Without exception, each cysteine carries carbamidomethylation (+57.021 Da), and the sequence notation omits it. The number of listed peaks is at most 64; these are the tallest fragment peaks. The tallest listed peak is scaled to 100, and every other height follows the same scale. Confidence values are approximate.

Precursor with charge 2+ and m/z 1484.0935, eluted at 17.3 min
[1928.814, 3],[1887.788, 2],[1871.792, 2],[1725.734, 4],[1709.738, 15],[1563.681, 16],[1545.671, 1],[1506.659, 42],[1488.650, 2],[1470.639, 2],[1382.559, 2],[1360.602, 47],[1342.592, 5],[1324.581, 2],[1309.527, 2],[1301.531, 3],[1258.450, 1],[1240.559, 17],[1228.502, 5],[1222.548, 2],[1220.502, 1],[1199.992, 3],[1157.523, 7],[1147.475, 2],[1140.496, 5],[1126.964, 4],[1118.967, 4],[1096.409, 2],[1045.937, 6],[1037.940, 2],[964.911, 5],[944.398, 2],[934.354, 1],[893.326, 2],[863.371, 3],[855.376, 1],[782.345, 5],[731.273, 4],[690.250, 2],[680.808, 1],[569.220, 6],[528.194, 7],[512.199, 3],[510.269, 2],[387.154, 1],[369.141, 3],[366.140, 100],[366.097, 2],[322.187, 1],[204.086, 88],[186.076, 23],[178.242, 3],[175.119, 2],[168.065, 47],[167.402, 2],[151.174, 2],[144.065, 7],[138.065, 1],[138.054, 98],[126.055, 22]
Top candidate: EEQFN[+1809.6661]STFR
Est. probability: 90%
PTMs: an N-glycan of composition HexNAc5Hex4Fuc1 on N5; Chemical formula: C120H187N19O67; Mass error: -2.9 ppm; Bonds covered: 4 of 8; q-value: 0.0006; Protein match: Immunoglobulin heavy constant gamma 2 (IGHG2, P01859); Neutral mass: 2966.172 Da
Assigned peaks: 366.140 = ox HexHexNAc, 138.054 = ox HexNAc fragment, 204.086 = ox HexNAc, 168.065 = ox HexNAc-2H2O, 1360.602 = Y1+, 1506.659 = Y1+Fuc+, 186.076 = ox HexNAc-H2O, 1563.681 = Y2+, 1709.738 = Y2+Fuc+, 1157.523 = Y0+, 144.065 = ox HexNAc fragment, 528.194 = ox Hex2HexNAc, 782.345 = Y2++, 1725.734 = Y3+, 863.371 = Y3++, 369.141 = b3-H2O+, 512.199 = ox HexHexNAcFuc, 944.398 = Y4++, 175.119 = y1+, 1887.788 = Y4+, 510.269 = y4+, 855.376 = Y2+Fuc++, 387.154 = b3+, 322.187 = y2+, 680.808 = Y1++

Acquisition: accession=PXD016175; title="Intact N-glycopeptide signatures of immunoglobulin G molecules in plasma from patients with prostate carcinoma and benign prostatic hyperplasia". The material is from Homo sapiens. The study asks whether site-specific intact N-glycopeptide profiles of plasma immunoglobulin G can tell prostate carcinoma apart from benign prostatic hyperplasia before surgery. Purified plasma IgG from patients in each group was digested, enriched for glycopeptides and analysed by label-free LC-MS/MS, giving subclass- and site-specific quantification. Conditions of this sample: material: blood plasma, purified IgG; clinical group: benign prostatic hyperplasia; extract: HILIC N-glycopeptide enrichment. Cleavage enzyme: trypsin. Recorded with HCD fragmentation (instrument: Orbitrap Fusion Lumos).